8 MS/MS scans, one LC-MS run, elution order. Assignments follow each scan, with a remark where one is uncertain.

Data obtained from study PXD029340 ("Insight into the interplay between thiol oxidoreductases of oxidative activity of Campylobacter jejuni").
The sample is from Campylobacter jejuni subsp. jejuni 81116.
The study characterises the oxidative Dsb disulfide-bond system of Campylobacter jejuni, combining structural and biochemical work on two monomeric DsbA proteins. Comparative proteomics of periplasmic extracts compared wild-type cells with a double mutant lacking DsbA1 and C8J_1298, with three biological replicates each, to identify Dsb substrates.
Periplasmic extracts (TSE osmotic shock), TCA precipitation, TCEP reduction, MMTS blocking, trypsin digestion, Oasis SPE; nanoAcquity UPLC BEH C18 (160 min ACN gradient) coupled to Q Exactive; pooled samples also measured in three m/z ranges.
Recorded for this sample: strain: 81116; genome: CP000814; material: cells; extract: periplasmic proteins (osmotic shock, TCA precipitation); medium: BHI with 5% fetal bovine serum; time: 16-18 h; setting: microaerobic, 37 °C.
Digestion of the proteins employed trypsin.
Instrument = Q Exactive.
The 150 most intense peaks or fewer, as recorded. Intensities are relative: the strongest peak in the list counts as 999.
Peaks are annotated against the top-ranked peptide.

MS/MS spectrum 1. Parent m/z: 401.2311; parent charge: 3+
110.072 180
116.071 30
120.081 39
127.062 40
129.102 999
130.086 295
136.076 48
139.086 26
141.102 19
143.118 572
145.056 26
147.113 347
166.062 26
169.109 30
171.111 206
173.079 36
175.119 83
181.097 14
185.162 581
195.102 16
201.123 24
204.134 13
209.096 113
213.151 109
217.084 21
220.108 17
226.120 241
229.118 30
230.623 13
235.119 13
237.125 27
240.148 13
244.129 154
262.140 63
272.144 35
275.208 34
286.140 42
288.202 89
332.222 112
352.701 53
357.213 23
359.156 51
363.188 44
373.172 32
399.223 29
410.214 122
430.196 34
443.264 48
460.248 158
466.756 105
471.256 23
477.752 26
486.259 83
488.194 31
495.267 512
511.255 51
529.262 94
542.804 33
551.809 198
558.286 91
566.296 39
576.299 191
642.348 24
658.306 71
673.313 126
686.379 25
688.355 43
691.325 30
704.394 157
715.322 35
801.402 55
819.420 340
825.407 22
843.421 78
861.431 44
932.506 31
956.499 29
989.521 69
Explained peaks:
| m/z | ion |
|---|---|
| 147.113 | y1 +K |
| 275.208 | y2 +K |
| 576.299 | y5 +DEG |
| 704.394 | y6 +K |
| 352.701 | y6 2+ |
| 819.420 | y7 +D |
| 410.214 | y7 2+ |
| 932.506 | y8 +L |
| 466.756 | y8 2+ |
| 989.521 | y9 +G |
| 495.267 | y9 2+ |
| 551.809 | y10 2+ +L |
| 129.102 | y1-H2O |
| 130.086 | y1-NH3 |
| 443.264 | y4-H2O |
| 558.286 | y5-H2O |
| 686.379 | y6-H2O |
| 486.259 | y9-H2O 2+ |
| 542.804 | y10-H2O 2+ |
| 185.162 | a2 |
| 143.118 | internal LG-CO |
| 171.111 | internal LG |
| 201.123 | internal LD-CO |
| 229.118 | internal LD |
| 244.129 | internal DK |
| 286.140 | internal GLD |
| 357.213 | internal LDK |
| 359.156 | internal DKD |
| 373.172 | internal KDE |
| 399.223 | internal LGLD |
| 430.196 | internal KDEG |
Shortlist: {"VLGLDKDEGKK": "99%"}
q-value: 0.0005

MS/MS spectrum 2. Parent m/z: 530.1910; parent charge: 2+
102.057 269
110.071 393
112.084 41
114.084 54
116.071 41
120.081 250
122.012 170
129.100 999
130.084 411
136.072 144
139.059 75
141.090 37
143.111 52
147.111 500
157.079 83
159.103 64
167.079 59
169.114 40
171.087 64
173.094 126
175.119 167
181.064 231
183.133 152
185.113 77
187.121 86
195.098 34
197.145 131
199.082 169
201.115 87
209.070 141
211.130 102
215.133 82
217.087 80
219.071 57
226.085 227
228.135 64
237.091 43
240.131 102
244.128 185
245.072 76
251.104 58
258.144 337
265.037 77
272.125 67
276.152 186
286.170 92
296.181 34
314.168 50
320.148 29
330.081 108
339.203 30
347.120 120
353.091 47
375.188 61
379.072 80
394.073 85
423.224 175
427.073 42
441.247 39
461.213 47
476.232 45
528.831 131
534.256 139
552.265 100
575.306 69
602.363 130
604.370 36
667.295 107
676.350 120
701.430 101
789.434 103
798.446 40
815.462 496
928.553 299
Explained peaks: none
Shortlist: unidentified

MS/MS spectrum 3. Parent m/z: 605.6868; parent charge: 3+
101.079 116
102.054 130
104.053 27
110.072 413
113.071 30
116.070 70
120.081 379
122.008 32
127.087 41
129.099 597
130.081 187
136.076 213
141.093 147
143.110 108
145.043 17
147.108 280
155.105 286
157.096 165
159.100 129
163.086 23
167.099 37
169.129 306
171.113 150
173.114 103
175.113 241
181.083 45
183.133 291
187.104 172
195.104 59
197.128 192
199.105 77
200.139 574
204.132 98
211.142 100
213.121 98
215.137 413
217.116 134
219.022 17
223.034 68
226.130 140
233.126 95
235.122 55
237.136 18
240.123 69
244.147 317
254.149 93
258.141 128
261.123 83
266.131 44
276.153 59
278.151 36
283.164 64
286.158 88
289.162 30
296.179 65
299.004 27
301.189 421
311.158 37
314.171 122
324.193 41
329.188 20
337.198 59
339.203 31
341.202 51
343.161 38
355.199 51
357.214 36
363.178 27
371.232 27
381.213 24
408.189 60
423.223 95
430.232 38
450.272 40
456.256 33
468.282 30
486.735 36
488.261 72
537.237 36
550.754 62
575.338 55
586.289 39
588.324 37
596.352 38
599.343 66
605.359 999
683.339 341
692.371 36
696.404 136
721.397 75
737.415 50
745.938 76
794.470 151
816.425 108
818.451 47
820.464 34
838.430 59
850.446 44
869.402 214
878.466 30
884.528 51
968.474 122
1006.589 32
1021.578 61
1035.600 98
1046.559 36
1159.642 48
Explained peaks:
| m/z | ion |
|---|---|
| 204.132 | y2 +GK |
| 301.189 | y3 +P |
| 884.528 | y8 |
| 1021.578 | y9 +H |
| 696.404 | y13 2+ |
| 745.938 | y14 2+ +V |
| 794.470 | b8 |
| 737.415 | y14-NH3 2+ |
| 200.139 | a2 |
| 102.054 | E immonium |
| 110.072 | H immonium |
Shortlist: {"NIPVGTIVHNVELKPGK": "55%"}

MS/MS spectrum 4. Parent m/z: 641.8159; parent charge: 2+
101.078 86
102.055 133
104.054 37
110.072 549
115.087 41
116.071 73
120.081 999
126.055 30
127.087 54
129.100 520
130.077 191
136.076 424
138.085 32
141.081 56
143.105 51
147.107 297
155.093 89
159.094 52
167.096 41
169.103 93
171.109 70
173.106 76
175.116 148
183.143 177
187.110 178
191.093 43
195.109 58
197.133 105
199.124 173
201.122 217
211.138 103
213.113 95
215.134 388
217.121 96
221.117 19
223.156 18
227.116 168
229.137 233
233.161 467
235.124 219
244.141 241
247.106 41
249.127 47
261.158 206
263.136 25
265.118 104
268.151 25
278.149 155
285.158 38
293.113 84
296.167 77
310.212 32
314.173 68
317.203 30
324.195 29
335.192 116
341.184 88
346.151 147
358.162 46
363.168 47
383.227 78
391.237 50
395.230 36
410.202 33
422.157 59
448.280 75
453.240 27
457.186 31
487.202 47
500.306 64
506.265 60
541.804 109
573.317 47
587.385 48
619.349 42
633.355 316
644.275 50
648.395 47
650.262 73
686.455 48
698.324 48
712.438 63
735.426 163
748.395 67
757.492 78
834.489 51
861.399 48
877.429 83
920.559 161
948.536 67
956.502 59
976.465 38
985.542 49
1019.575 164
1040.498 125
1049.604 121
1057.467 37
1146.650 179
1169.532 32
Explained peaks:
| m/z | ion |
|---|---|
| 278.149 | y2 +MK |
| 391.237 | y3 +I |
| 506.265 | y4 +D |
| 619.349 | y5 +L |
| 748.395 | y6 +E |
| 877.429 | y7 +E |
| 1040.498 | y8 +Y |
| 1169.532 | y9 +E |
| 102.055 | E immonium |
| 104.054 | M immonium |
| 136.076 | Y immonium |
Shortlist: {"IEYEELDIMK": "90%"}
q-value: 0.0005
Probable co-eluting peptide: FLANVSTVLTSK (2+, m/z 640.37): b2 261.158, y3 335.192, y4 448.280, y6 648.395, y7 735.426, y8 834.489, y9 948.536, y10 1019.575

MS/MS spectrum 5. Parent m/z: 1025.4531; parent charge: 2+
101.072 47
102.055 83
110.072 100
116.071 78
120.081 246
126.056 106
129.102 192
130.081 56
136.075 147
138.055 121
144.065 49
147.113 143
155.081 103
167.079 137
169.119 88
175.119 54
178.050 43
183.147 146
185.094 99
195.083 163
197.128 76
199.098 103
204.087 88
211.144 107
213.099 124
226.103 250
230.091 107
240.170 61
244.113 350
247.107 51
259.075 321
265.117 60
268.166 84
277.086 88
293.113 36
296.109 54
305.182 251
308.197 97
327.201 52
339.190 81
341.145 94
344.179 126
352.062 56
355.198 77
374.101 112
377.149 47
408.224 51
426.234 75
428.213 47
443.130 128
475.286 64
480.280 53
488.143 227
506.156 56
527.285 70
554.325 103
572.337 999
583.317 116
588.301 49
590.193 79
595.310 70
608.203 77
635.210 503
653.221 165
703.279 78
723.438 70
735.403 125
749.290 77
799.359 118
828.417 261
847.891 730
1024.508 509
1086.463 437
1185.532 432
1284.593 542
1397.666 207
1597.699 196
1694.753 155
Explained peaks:
| m/z | ion |
|---|---|
| 147.113 | y1 +K |
| 305.182 | y3 +SA |
| 475.286 | y5 +GI |
| 572.337 | y6 +P |
| 735.403 | y7 +Y |
| 1086.463 | y10 +SDC[Methylthio] |
| 1185.532 | y11 +V |
| 1284.593 | y12 +V |
| 1397.666 | y13 +I |
| 277.086 | b2 +EM[Oxidation] |
| 506.156 | b4 +DN |
| 653.221 | b5 +F |
| 129.102 | y1-H2O |
| 554.325 | y6-H2O |
| 259.075 | b2-H2O |
| 374.101 | b3-H2O |
| 488.143 | b4-H2O |
| 635.210 | b5-H2O |
| 749.290 | b6-NH3 |
| 102.055 | a1 |
| 155.081 | internal PG |
| 268.166 | internal PGI |
| 352.062 | internal SDC[Methylthio] |
| 355.198 | internal PGIS |
| 426.234 | internal PGISA |
| 120.081 | F immonium |
| 136.075 | Y immonium |
Shortlist: {"EM[Oxidation]DNFIVVSDC[Methylthio]YPGISAK": "99%"}
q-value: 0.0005

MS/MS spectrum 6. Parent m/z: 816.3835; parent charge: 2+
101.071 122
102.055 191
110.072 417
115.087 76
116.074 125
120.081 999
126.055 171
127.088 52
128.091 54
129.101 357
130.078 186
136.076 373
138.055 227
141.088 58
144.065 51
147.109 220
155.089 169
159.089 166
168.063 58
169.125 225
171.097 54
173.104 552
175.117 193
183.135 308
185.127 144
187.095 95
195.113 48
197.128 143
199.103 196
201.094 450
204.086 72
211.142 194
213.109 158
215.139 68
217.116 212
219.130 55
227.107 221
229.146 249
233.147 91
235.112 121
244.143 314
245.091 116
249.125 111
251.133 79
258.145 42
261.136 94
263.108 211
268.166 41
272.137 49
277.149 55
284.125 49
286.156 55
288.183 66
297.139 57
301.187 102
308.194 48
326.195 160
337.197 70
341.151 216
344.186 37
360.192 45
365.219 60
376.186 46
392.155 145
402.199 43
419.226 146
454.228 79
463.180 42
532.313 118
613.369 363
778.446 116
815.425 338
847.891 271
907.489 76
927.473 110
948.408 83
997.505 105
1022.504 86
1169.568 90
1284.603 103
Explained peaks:
| m/z | ion |
|---|---|
| 419.226 | y4 |
| 532.313 | y5 +I |
| 778.446 | y7 +FV |
| 907.489 | y8 +E |
| 1022.504 | y9 +D |
| 1169.568 | y10 +F |
| 1284.603 | y11 +D |
| 463.180 | b4 |
| 129.101 | y1-H2O |
| 402.199 | y4-NH3 |
| 613.369 | y6-H2O |
| 102.055 | E immonium |
| 120.081 | F immonium |
Shortlist: {"AEFDFDEFVINSAK": "99%"}
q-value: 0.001

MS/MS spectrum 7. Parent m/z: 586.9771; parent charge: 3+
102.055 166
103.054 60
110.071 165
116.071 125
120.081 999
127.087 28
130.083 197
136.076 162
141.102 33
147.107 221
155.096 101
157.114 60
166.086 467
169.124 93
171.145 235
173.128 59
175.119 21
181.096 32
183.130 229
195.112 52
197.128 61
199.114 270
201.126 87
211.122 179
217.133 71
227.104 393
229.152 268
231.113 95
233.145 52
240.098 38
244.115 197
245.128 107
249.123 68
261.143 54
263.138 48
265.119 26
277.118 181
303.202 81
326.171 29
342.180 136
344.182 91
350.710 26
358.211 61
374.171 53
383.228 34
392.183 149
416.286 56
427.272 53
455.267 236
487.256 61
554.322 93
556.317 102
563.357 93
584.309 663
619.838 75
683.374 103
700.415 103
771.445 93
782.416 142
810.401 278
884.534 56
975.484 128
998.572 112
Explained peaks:
| m/z | ion |
|---|---|
| 303.202 | y3 +GVK |
| 416.286 | y4 +L |
| 563.357 | y5 +F |
| 700.415 | y6 +H |
| 350.710 | y6 2+ |
| 771.445 | y7 +A |
| 884.534 | y8 +L |
| 998.572 | y9 +N |
| 229.152 | y2-NH3 |
| 619.838 | y11-NH3 2+ |
| 102.055 | E immonium |
| 110.071 | H immonium |
| 120.081 | F immonium |
Shortlist: {"LNEFEQNLAHFLGVK": "95%"}
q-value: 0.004

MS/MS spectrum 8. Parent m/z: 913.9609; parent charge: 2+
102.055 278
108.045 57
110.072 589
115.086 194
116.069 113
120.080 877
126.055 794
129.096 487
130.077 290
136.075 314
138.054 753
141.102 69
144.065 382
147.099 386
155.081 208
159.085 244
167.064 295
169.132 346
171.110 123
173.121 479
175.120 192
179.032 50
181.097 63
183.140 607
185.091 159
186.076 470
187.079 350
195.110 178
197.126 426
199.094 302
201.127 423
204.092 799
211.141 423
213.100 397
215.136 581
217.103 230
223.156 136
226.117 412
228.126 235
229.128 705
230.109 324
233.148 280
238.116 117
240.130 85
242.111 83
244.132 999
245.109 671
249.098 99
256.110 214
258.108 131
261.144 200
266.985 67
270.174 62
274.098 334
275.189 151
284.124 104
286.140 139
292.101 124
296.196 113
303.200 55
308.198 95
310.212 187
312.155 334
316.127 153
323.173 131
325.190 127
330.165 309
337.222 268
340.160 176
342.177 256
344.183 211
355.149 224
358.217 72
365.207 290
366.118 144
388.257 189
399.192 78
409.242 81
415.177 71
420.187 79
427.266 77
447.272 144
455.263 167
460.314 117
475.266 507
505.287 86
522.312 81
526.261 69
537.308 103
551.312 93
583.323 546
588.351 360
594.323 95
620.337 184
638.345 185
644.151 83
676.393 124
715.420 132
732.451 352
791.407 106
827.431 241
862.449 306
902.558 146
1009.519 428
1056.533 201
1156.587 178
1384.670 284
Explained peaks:
| m/z | ion |
|---|---|
| 460.314 | y4 |
| 791.407 | y7 +DSE |
| 862.449 | y8 +A |
| 1009.519 | y9 +F |
| 1156.587 | y10 +F |
| 1384.670 | y12 +NN |
| 330.165 | b3 +LES |
| 312.155 | b3-H2O |
| 215.136 | a2 |
| 102.055 | E immonium |
| 120.080 | F immonium |
Shortlist: {"LESINNFFADSESLLK": "90%"}
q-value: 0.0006